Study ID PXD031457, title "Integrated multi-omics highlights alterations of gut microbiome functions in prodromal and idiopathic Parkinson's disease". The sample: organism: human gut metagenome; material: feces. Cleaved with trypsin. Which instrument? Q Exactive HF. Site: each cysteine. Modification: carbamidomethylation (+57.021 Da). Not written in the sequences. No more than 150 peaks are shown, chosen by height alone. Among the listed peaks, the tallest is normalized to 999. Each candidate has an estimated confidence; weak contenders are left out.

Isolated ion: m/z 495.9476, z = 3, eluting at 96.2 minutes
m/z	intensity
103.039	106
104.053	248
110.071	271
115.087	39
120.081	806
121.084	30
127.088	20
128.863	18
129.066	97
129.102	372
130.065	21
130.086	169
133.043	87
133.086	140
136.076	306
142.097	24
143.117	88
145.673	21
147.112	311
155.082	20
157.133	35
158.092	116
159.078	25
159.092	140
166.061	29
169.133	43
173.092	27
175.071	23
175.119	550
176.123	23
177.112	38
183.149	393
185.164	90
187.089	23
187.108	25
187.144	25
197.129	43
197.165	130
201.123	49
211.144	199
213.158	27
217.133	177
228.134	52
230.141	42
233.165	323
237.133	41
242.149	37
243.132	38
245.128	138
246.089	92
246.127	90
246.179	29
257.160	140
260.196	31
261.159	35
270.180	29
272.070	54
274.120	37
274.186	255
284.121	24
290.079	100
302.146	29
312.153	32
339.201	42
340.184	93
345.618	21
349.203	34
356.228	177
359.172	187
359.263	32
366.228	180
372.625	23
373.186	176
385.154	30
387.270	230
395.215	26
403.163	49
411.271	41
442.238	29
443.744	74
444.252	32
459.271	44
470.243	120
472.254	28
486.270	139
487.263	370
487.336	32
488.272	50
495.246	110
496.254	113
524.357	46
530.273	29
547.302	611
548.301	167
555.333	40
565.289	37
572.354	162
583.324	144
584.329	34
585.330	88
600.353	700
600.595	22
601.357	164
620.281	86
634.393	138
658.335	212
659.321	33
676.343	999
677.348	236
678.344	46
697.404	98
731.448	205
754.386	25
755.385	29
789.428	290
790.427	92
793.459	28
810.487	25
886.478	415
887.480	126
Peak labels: 104.053 = immonium M, 133.043 = immonium C(cam), 158.092 = y1-NH3, 175.119 = y1, 176.123 = y1 M+1, 183.149 = internal LP-CO, 185.164 = internal IV-CO, 211.144 = internal LP, 213.158 = internal IV, 228.134 = internal LN, 243.132 = internal IE, 246.089 = internal NM, 246.127 = internal CI-CO, 257.160 = y2-NH3, 272.070 = internal EC-H2O, 274.120 = internal CI, 274.186 = y2, 290.079 = internal EC, 339.201 = b3-NH3, 340.184 = internal PIE, 349.203 = b6(2+), 356.228 = b3, 359.172 = internal LNM, 373.186 = internal CIV, 385.154 = internal IEC-H2O, 387.270 = y3, 395.215 = y6(2+), 403.163 = internal IEC, 443.744 = y7(2+), 459.271 = a4, 470.243 = b4-NH3, 472.254 = internal LNML, 487.263 = b4, 530.273 = y4-NH3, 547.302 = y4, 548.301 = y4 M+1, 572.354 = a5, 583.324 = b5-NH3, 584.329 = b5-NH3 M+1, 600.353 = b5, 601.357 = b5 M+1, 658.335 = y5-H2O, 659.321 = y5-NH3, 676.343 = y5, 677.348 = y5 M+1, 697.404 = b6, 789.428 = y6, 790.427 = y6 M+1, 793.459 = b7-NH3, 810.487 = b7, 886.478 = y7, 887.480 = y7 M+1
Matches:
- KLNMLPIECIVR (prob. 0.99)
Monoisotopic mass: 1484.8207 Da
Bond coverage: 9 of 11
Precursor neutral mass: 1484.821 Da